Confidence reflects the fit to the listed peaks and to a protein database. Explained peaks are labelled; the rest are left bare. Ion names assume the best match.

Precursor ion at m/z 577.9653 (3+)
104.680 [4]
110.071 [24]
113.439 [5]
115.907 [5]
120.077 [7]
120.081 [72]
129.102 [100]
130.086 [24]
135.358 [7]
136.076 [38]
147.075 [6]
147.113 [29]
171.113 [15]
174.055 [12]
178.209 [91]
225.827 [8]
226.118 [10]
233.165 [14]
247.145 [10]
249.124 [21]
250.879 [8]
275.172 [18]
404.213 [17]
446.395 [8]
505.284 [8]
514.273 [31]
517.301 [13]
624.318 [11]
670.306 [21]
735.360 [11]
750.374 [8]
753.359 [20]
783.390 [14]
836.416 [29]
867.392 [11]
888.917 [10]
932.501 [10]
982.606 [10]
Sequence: unidentified
Observed mass: 1730.874 Da

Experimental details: The specimen is from Borreliella burgdorferi. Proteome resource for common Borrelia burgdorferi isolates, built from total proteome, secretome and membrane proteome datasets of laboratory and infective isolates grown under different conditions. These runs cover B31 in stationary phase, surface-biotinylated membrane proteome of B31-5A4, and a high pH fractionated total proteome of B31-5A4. Experimental condition: run type: fraction series; strain: B31-5A4; extract: total proteome, high pH reversed-phase fractionation; fraction: fraction 8.